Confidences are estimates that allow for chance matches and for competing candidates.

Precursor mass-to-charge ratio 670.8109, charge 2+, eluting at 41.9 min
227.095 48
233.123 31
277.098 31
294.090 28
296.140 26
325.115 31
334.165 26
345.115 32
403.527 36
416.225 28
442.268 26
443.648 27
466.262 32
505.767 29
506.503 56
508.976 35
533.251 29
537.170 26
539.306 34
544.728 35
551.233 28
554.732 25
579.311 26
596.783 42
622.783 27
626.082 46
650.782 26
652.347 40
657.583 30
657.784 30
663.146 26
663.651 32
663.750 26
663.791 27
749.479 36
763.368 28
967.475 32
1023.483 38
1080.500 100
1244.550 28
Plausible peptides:
#1 PYGGWEGQATFK, leaning, 65%
#2 something unlisted, doubtful, 35%
Observed mass: 1339.607 Da
Ion assignments:
227.095 48 ?
233.123 31 ?
277.098 31 ?
294.090 28 ?
296.140 26 ?
325.115 31 ?
334.165 26 ?
345.115 32 ?
403.527 36 ?
416.225 28 ?
442.268 26 ?
443.648 27 ?
466.262 32 y4
505.767 29 ?
506.503 56 ?
508.976 35 ?
533.251 29 ?
537.170 26 ?
539.306 34 ?
544.728 35 ?
551.233 28 ?
554.732 25 ?
579.311 26 ?
596.783 42 ?
622.783 27 ?
626.082 46 ?
650.782 26 ?
652.347 40 ?
657.583 30 ?
657.784 30 ?
663.146 26 ?
663.651 32 ?
663.750 26 ?
663.791 27 ?
749.479 36 ?
763.368 28 y7-NH3
967.475 32 ?
1023.483 38 y9
1080.500 100 y10
1244.550 28 ?

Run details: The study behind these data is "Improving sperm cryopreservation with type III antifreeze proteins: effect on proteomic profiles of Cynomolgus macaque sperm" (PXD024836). Sample conditions: organism: Macaca fascicularis; material: sperm. Enzyme: trypsin. The mass spectrometer was timsTOF Pro.